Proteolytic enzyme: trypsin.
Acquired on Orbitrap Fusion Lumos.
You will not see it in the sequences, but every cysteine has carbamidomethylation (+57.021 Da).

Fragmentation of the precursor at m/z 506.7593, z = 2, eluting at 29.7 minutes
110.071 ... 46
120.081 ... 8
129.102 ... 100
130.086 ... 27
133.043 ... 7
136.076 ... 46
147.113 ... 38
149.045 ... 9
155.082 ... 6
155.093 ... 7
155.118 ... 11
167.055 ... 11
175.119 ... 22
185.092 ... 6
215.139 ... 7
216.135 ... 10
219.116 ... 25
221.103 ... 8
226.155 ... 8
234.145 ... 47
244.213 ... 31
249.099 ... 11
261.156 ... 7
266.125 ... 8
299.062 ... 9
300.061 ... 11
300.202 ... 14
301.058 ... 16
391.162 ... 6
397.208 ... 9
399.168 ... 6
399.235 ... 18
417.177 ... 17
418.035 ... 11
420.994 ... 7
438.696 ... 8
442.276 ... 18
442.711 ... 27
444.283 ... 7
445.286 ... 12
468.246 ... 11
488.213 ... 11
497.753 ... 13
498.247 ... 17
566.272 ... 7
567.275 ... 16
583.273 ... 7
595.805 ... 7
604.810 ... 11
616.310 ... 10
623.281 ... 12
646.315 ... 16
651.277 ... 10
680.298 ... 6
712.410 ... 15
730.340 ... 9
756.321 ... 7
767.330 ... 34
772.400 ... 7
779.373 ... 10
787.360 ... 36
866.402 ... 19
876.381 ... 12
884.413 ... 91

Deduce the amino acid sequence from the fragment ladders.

With a charge of 2+, the precursor at m/z 506.7593 amounts to 1011.504 Da as a neutral molecule.

y ladder (C-terminus first), start = water + proton (19.018):
y1 147.113: +128.095 = K
y2 234.145: +87.032 = S
y3 397.208: +163.063 = Y
y4 468.246: +71.038 = A
y5 583.273: +115.027 = D
y6 730.340: +147.067 = F
y7 787.360: +57.020 = G
y8 884.413: +97.053 = P
Delta mass, final y ion to intact peptide (MH+): 128.10 = K

We read the b series from the N-terminus, starting from a proton (1.007):
b2 226.155: +225.148 = a gap that could be K + P
b? 616.310: +390.155 = a stretch that the mass alone does not identify
b? 779.373: +163.063 = Y
b? 866.402: +87.029 = S
Gap between the last b ion and the whole peptide (MH+, less water): 128.10 = K

Spectrum assigned to KPGFDAYSK (calc. 1011.503 Da).

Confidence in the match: 99%
Peaks accounted for: 147.11 y1+, 234.15 y2+, 397.21 y3+, 468.25 y4+, 583.27 y5+, 730.34 y6+, 787.36 y7+, 884.41 y8+, 442.71 y8++, 226.16 b2+, 616.31 b6+, 779.37 b7+, 866.40 b8+, 129.10 y1-H2O+, 130.09 y1-NH3+, 216.14 y2-H2O+, 497.75 precursor-H2O++, 498.25 precursor-NH3++, 155.08 internal PG, 391.16 internal GFDA, 417.18 internal PGFD, 488.21 internal PGFDA, 651.28 internal PGFDAY, 120.08 F immonium, 136.08 Y immonium